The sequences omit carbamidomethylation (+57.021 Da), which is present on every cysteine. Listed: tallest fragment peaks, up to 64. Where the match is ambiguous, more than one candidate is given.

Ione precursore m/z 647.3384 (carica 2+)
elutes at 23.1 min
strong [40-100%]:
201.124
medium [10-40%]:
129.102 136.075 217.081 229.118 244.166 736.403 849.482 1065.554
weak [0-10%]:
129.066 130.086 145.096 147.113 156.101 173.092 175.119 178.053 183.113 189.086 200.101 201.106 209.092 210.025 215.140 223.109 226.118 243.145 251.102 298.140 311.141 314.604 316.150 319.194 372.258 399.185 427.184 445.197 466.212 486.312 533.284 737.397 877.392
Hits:
1. DISEISYNKPK - 0.99
Modified residues: none; Chemical formula: C57H92N14O20; Monoisotopic mass: 1292.6612 Da; Precursor mass error: +0.8 ppm; Backbone bonds with an ion: 7 of 10; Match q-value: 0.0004; From protein: Actin-like protein 6A (arpD, Q54UQ7); Protein positions: 382-392; Protein's organism: Dictyostelium discoideum; Measured neutral mass: 1292.662 Da; Residues whose order the peaks leave open: D1-I2, S6-N8
Fragment ions:
129.102  y1-H2O
130.086  y1-NH3
136.075  imm. Y
147.113  y1
189.086  int SE-CO
201.124  a2
217.081  int SE
223.109  int SY-CO
229.118  b2
243.145  int NK
244.166  y2
251.102  int SY
298.140  b3-H2O
316.150  b3
372.258  y3
427.184  b4-H2O
445.197  b4
533.284  y9++
736.403  y6
849.482  y7
1065.554  y9

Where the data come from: This one is from Dictyostelium discoideum. O-fucosylated proteins of Dictyostelium discoideum slugs were captured by immunoprecipitation with anti-O-Ser-fucose antibodies. Wild-type AX3 was compared with a spy knockout lacking the O-fucosyltransferase, using three biological replicates with three technical replicates each. Experimental condition: strain: AX3; genotype: wild type; treatment: immunoprecipitation with anti-O-Ser-fucose antibody; extract: anti-FOS immunoprecipitate. Protease for the digest: trypsin. Instrument: Q Exactive Plus (fragmentation by HCD).